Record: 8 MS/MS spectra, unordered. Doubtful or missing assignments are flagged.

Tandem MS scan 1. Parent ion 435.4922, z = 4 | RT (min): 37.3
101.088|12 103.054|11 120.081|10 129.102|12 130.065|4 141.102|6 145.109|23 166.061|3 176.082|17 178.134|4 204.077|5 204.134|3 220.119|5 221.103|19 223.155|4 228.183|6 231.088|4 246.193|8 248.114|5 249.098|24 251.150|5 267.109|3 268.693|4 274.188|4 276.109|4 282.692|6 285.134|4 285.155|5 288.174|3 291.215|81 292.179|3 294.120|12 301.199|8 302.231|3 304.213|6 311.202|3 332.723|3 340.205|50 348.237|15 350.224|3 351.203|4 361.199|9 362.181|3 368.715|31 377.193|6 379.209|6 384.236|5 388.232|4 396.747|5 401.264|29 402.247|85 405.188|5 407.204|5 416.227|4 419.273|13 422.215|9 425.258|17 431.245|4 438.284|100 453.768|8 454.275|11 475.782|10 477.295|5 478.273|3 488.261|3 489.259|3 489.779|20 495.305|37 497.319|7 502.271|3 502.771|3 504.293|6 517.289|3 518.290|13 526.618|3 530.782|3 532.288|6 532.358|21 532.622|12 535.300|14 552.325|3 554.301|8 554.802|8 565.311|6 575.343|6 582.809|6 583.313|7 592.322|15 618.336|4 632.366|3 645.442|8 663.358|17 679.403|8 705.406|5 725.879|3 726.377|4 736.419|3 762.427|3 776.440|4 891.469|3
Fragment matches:
- y1, 291.22
- y2, 438.28
- y3, 575.34
- y3^2, 288.17
- y7^2, 530.78
- b1, 292.18
- b2^2, 282.69
- b3, 679.40
- b3^2, 340.21
- b4^2, 396.75
- b5^2, 425.26
- b6^2, 489.78
- b7^2, 582.81
- y1-NH3, 274.19
- b4-NH3^2, 388.23
- Imm-F, 120.08
- cleaved tag, 145.11
- b7^2 M+1, 583.31
Best candidate: [+144.1021]-FK[+144.1021]DLGEE[+57.0215]HFK[+144.1021] (outside chance, 30%); [+144.1021]-FK[+144.1021]DLGE[+57.0215]EHFK[+144.1021] (outside chance, 30%); [+144.1021]-FK[+144.1021]DLGEEH[+57.0215]FK[+144.1021] (outside chance, 15%); another sequence or form (outside chance, 25%)
Precursor neutral mass: 1737.940 Da

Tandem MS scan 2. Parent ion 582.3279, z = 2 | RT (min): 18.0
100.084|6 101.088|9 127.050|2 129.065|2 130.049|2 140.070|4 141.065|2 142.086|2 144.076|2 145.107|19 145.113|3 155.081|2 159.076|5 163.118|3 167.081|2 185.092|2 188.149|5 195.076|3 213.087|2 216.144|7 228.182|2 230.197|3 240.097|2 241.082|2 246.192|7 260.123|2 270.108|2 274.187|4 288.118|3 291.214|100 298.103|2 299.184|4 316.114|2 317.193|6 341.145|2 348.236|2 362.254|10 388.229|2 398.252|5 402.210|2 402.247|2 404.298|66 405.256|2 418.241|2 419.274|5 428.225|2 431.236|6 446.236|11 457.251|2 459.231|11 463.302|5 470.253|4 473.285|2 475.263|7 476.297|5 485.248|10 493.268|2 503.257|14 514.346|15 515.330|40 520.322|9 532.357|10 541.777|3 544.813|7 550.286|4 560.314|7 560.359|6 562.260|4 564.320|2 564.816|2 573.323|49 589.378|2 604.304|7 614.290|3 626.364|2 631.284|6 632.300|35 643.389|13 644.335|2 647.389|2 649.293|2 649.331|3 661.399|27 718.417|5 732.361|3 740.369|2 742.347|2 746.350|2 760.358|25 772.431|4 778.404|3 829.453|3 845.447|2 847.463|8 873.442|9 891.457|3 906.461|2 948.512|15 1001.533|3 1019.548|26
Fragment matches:
- y1, 291.21
- y2, 404.30
- y3, 532.36
- y4, 661.40
- y5, 847.46
- y6, 948.51
- b1, 216.14
- b2, 317.19
- b3, 503.26
- b4, 632.30
- b5, 760.36
- b6, 873.44
- y1-NH3, 274.19
- y3-H2O, 514.35
- y3-NH3, 515.33
- y4-H2O, 643.39
- y5-H2O, 829.45
- b2-H2O, 299.18
- b3-H2O, 485.25
- b4-H2O, 614.29
- b5-H2O, 742.35
- a1, 188.15
- a3, 475.26
- a4, 604.30
- a5, 732.36
- a6, 845.45
- precursor-H2O^2, 573.32
- internal TE[+57.0215]-CO, 260.12
- internal TE[+57.0215]-H2O, 270.11
- internal TE[+57.0215], 288.12
- internal E[+57.0215]E-H2O, 298.10
- internal E[+57.0215]E, 316.11
- cleaved tag, 145.11
Best candidate: [+144.1021]-ATE[+57.0215]EQLK[+144.1021] (favoured, 75%); another sequence or form (outside chance, 25%)
Precursor neutral mass: 1162.641 Da

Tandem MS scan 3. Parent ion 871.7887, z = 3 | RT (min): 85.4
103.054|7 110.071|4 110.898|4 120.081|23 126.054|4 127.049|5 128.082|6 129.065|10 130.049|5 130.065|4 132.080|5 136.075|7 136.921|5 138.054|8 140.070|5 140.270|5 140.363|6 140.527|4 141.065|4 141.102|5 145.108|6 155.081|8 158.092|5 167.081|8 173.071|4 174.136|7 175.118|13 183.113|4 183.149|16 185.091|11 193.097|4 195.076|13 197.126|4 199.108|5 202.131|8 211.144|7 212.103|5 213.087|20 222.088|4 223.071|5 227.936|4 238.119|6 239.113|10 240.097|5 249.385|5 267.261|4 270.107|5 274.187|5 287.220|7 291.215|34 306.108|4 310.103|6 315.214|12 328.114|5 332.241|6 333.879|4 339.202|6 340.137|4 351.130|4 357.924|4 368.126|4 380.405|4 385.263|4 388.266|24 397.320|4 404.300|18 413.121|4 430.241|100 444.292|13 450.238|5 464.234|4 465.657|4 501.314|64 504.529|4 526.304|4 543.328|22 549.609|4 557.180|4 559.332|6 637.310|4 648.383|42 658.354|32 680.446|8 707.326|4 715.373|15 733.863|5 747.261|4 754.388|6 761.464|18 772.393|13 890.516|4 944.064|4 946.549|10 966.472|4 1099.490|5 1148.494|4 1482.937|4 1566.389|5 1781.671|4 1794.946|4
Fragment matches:
- y1, 175.12
- y2, 274.19
- y4, 444.29
- y5, 501.31
- y6, 648.38
- y7, 761.46
- y9, 946.55
- b1, 202.13
- b2, 315.21
- b3, 430.24
- b4, 543.33
- b5, 658.35
- b6, 715.37
- b7, 772.39
- b10, 1099.49
- y1-NH3, 158.09
- b7-H2O, 754.39
- b9-H2O, 966.47
- a1, 174.14
- a2, 287.22
- internal GP, 155.08
- internal PL-CO, 183.15
- internal PD-CO, 185.09
- internal PL, 211.14
- internal GGP, 212.10
- internal PD, 213.09
- internal GPD, 270.11
- internal PDD, 328.11
- internal PLQ, 339.20
- Imm-F, 120.08
- cleaved tag, 145.11
Best candidate: [+144.1021]-GLDLN[+0.9840]GGPDDPLQQTGQLFGGLVR as its M+1 isotope (probable, 90%)
PTMs: an iTRAQ 4-plex tag on the N-terminus and deamidation on N5
Taxon: Homo sapiens
Precursor neutral mass: 2612.344 Da (M+1 peak)
Order taken from the database: P8-D10, P11-T15, G16-Q17, G21-L22

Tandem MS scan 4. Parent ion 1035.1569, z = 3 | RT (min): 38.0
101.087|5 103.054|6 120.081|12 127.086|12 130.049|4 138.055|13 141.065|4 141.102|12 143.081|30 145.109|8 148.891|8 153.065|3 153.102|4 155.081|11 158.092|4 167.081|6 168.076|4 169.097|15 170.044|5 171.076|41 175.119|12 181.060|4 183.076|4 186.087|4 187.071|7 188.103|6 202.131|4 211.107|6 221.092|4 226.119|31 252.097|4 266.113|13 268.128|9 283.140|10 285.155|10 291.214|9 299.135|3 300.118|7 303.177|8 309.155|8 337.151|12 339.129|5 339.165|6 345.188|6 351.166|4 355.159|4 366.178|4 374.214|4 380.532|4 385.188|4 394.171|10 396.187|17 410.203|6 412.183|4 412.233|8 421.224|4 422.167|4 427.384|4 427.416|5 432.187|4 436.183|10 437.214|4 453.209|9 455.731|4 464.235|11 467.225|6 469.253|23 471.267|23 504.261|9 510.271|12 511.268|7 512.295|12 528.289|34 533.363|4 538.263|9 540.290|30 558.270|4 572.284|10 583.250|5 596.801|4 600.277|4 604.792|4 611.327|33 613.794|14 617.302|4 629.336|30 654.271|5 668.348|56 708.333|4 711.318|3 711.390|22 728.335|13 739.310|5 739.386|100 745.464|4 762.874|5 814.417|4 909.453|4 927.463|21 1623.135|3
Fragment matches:
- y1, 175.12
- y3, 303.18
- y4, 374.21
- y5, 471.27
- y6, 528.29
- y7, 629.34
- y9, 814.42
- y10, 927.46
- y10^2, 464.24
- y13^2, 613.79
- b1, 202.13
- b3, 412.23
- b4, 469.25
- b5, 540.29
- b6, 611.33
- b7, 668.35
- b8, 739.39
- b10, 909.45
- y1-NH3, 158.09
- y13-H2O^2, 604.79
- a5, 512.30
- a8, 711.39
- internal GP-CO, 127.09
- internal PA-CO, 141.10
- internal AA, 143.08
- internal GP, 155.08
- internal PA, 169.10
- internal P[+15.9949]G, 171.08
- internal QG, 186.09
- internal GE, 187.07
- internal PP[+15.9949], 211.11
- internal PQ, 226.12
- internal PP[+15.9949]G, 268.13
- internal GPQ, 283.14
- internal P[+15.9949]GQ, 299.14
- internal GEP[+15.9949], 300.12
- internal PP[+15.9949]GA, 339.17
- internal PAGE, 355.16
- internal P[+15.9949]GPQ, 396.19
- internal PP[+15.9949]GAA, 410.20
- internal P[+15.9949]GPQG, 453.21
- internal PP[+15.9949]GAAG, 467.23
- internal PQGFQ, 558.27
- internal P[+15.9949]GPQGF, 600.28
- Imm-F, 120.08
- cleaved tag, 145.11
Best candidate: [+144.1021]-GPP[+15.9949]GAAGAP[+15.9949]GPQGFQGPAGEP[+15.9949]GEP[+15.9949]GQTGPAGAR (favoured, 70%); another sequence or form (outside chance, 30%)
Precursor neutral mass: 3102.449 Da

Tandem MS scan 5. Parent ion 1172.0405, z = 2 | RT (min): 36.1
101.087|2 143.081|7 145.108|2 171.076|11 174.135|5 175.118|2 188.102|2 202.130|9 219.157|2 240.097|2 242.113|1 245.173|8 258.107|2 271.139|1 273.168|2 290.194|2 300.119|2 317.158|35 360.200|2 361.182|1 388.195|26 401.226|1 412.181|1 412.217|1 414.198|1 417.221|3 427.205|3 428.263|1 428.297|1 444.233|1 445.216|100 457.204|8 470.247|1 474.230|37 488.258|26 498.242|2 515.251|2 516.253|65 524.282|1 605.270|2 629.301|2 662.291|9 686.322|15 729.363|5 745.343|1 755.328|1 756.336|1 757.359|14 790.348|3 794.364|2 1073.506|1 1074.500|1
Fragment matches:
- y1, 175.12
- y3, 361.18
- y4, 474.23
- y5, 605.27
- y6, 662.29
- y7, 790.35
- y10, 1073.51
- b1, 202.13
- b2, 317.16
- b3, 388.20
- b4, 445.22
- b5, 516.25
- b6, 629.30
- b7, 686.32
- b8, 757.36
- y4-NH3, 457.20
- b4-H2O, 427.21
- b5-H2O, 498.24
- a1, 174.14
- a3, 360.20
- a4, 417.22
- a5, 488.26
- a8, 729.36
- internal P[+15.9949]G-CO, 143.08
- internal P[+15.9949]G, 171.08
- internal P[+15.9949]GS-H2O, 240.10
- internal GAP[+15.9949], 242.11
- internal P[+15.9949]GS, 258.11
- internal P[+15.9949]GE, 300.12
- internal P[+15.9949]GAP[+15.9949]G, 412.18
- internal P[+15.9949]GLQ, 412.22
- cleaved tag, 145.11
- y10 M+1, 1074.50
Best candidate: [+144.1021]-GDAGAP[+15.9949]GAP[+15.9949]GSQGAP[+15.9949]GLQGMP[+15.9949]GER (favoured, 75%); another sequence or form (outside chance, 25%)
Precursor neutral mass: 2342.066 Da

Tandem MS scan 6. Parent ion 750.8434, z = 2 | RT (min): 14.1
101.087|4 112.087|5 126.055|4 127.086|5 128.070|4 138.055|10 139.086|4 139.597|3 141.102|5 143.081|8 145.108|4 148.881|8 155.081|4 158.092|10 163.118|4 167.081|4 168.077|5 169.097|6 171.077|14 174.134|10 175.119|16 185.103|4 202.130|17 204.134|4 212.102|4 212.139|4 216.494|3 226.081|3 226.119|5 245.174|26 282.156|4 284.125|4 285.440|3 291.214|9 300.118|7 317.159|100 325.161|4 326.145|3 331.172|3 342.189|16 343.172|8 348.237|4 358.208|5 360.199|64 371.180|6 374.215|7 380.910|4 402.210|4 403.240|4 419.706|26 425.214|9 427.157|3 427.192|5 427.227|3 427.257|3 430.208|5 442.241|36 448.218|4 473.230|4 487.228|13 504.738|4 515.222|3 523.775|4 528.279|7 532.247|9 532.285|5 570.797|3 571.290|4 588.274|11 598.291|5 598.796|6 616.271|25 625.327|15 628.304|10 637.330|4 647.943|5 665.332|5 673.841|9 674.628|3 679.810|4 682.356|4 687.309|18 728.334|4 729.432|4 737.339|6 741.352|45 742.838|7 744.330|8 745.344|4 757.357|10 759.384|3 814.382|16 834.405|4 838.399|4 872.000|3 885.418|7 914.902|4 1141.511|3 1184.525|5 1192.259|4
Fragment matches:
- y1, 175.12
- y3, 360.20
- y5, 532.25
- y7, 757.36
- y8, 814.38
- y9, 885.42
- y12, 1184.53
- b1, 202.13
- b2, 317.16
- b3, 430.21
- b4, 487.23
- b5, 616.27
- b6, 687.31
- b7, 744.33
- y1-NH3, 158.09
- y3-H2O, 342.19
- y3-NH3, 343.17
- y5-NH3, 515.22
- a1, 174.13
- a3, 402.21
- a5, 588.27
- internal AGP, 226.12
- internal P[+15.9949]GE, 300.12
- Imm-R-NH3, 112.09
- cleaved tag, 145.11
Best candidate: [+144.1021]-GDP[+15.9949]GEAGPQGDQGR (probable, 90%)
PTMs: an iTRAQ 4-plex tag on the N-terminus and oxidation on P3
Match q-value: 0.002
Taxon: Homo sapiens
Precursor neutral mass: 1499.672 Da
Order taken from the database: P8-Q9, G10-D11, Q12-G13

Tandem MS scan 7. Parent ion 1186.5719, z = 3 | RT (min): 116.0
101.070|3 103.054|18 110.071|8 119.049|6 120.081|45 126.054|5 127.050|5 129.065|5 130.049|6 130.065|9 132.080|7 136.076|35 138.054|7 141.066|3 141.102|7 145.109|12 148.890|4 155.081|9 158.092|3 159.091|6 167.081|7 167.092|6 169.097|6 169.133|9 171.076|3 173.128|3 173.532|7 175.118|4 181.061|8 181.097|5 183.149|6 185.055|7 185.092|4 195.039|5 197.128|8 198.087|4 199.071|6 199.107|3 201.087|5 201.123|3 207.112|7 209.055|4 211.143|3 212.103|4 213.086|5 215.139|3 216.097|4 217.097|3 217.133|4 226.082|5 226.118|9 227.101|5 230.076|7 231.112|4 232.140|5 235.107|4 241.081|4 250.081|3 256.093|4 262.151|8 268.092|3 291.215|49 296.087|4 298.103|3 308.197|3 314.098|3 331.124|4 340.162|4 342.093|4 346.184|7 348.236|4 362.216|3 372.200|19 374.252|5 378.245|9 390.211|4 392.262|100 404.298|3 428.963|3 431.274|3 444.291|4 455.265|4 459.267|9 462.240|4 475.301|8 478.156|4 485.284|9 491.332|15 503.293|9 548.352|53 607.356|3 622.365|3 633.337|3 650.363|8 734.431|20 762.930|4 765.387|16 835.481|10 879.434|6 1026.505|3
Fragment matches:
- y1, 291.22
- y2, 392.26
- y3, 491.33
- y4, 548.35
- y5, 734.43
- y6, 835.48
- b1, 232.14
- b3, 390.21
- b4, 503.29
- b5, 650.36
- b6, 765.39
- b7, 879.43
- b8, 1026.51
- y2-H2O, 374.25
- b3-H2O, 372.20
- b4-H2O, 485.28
- a3, 362.22
- a4, 475.30
- a5, 622.37
- internal VT-CO, 173.13
- internal TI-H2O, 197.13
- internal TN-H2O, 198.09
- internal EA, 201.09
- internal VT, 201.12
- internal AY-CO, 207.11
- internal TI, 215.14
- internal TN, 216.10
- internal DN, 230.08
- internal AY, 235.11
- internal TND, 331.12
- Imm-F, 120.08
- Imm-Y, 136.08
- Imm-W, 159.09
- cleaved tag, 145.11
Best candidate: [+144.1021]-SGTIFDNFLITNDEAYAEEFGNETWGVTK[+144.1021] as its M+1 isotope (probable, 85%); another sequence or form (outside chance, 15%)
PTMs: an iTRAQ 4-plex tag on the N-terminus and an iTRAQ 4-plex tag on K29
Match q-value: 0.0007
Taxon: Homo sapiens
Precursor neutral mass: 3556.694 Da (M+1 peak)
Order taken from the database: G2-T3, L9-E23

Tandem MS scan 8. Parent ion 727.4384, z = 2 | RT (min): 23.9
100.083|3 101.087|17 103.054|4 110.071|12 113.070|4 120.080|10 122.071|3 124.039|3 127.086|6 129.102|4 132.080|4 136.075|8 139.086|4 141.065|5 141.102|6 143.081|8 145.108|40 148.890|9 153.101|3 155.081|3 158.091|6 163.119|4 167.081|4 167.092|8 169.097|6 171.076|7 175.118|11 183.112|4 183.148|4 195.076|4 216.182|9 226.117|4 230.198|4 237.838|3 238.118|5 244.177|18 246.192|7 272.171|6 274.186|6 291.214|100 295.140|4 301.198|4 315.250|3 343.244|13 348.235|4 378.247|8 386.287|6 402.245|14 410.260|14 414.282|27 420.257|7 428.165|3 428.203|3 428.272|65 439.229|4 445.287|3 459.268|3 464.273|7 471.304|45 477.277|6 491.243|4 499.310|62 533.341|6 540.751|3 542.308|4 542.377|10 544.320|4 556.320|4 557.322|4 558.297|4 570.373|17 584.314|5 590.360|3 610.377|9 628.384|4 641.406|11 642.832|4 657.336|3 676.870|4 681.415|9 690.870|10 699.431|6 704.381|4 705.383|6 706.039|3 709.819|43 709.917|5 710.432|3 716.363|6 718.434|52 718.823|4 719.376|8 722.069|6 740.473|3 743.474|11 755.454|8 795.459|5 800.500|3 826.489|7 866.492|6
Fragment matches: none
Best candidate: no peptide assigned
Precursor neutral mass: 1452.862 Da

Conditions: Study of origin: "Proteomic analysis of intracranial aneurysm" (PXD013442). Taxon: Homo sapiens. Sample conditions: material: brain vessel tissue; groups in itraq mix: control and three intracranial aneurysm subgroups (pooled). enzyme=trypsin. Acquisition details: instrument LTQ Orbitrap, fragmentation HCD.